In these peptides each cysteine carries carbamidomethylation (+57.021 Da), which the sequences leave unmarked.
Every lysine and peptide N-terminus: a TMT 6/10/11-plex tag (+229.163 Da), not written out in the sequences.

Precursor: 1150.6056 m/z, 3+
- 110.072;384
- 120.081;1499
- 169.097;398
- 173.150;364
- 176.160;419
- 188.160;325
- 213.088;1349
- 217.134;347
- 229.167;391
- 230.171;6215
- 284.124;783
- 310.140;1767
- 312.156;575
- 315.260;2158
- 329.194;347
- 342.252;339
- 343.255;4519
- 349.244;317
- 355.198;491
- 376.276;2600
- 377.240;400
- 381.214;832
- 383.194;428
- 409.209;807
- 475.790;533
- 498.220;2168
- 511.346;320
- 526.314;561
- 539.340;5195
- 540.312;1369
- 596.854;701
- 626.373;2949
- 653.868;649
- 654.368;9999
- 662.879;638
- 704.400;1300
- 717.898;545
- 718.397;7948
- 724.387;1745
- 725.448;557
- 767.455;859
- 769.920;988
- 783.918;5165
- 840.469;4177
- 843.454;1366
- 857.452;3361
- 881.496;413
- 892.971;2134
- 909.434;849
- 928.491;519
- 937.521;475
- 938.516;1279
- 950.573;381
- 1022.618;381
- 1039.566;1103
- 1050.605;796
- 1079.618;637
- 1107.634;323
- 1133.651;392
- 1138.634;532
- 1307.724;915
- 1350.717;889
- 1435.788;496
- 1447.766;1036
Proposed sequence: FSKEEIDQMFAAFPPDVTGNLDYK, high, 99%
Precursor error: +3.4 ppm; Share of listed intensity explained: 66%; Bonds covered: 20 of 23; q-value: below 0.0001; From protein: Myosin regulatory light chain 2, ventricular/cardiac muscle isoform (Myl2, P51667); Position in protein: 130-153; Species: Mus musculus; Order not shown by the fragments: S2-E4, P15-D16
Peak assignments: 376.276 = y1 | 539.340 = y2 | 654.368 = y3 | 767.455 = y4 | 881.496 = y5 | 938.516 = y6 | 1039.566 = y7 | 1138.634 = y8 | 1350.717 = y10 | 1447.766 = y11 | 724.387 = y11^2 | 377.240 = b1 | 950.573 = b4 | 475.790 = b4^2 | 1079.618 = b5 | 540.312 = b5^2 | 596.854 = b6^2 | 1307.724 = b7 | 1435.788 = b8 | 718.397 = b8^2 | 783.918 = b9^2 | 857.452 = b10^2 | 892.971 = b11^2 | 928.491 = b12^2 | 349.244 = a1 | 213.088 = PD internal | 310.140 = PPD internal | 312.156 = PDV internal | 409.209 = PPDV internal | 120.081 = F immonium | 230.171 = cleaved tag

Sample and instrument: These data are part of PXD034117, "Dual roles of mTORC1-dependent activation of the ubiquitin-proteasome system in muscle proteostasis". Source organism: Mus musculus. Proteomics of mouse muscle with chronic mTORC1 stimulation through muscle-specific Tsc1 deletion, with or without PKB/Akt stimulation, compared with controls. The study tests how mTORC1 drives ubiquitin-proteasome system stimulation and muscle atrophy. Conditions of this sample: material: skeletal muscle. The proteins underwent trypsin digestion. What were the spectra measured on? Q Exactive HF.